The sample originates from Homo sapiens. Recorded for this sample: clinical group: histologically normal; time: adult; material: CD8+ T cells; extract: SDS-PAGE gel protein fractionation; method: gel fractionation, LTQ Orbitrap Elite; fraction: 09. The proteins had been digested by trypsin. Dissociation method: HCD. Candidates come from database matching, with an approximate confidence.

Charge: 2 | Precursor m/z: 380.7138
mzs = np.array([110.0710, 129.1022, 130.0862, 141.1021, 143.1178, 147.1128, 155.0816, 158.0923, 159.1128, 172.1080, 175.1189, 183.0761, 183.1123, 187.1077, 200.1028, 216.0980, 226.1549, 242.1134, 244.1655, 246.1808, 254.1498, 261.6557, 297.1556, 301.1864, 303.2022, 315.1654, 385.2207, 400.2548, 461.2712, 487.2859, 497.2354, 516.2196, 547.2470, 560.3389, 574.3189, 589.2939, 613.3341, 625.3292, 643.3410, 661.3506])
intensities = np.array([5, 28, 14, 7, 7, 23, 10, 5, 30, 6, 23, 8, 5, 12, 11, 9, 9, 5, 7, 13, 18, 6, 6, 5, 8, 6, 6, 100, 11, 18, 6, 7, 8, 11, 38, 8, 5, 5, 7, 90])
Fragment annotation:
400.2548  y4
661.3506  y7
574.3189  y6
159.1128  a2
129.1022  y1-H2O
147.1128  y1
487.2859  y5
254.1498  internal PGV
130.0862  y1-NH3
246.1808  y2
187.1077  b2
155.0816  internal PG
303.2022  y3
643.3410  y7-H2O
497.2354  b6-H2O
242.1134  internal SPG
Hits: {"VSSSPGVK": "99%"}
Monoisotopic mass: 759.4127 Da
Explained intensity: 69%
Backbone bonds with an ion: 7 of 7
Protein match: ETS-related transcription factor Elf-1 (ELF1, P32519)
Position in protein: 331-338
Taxon: Homo sapiens
Observed mass: 759.413 Da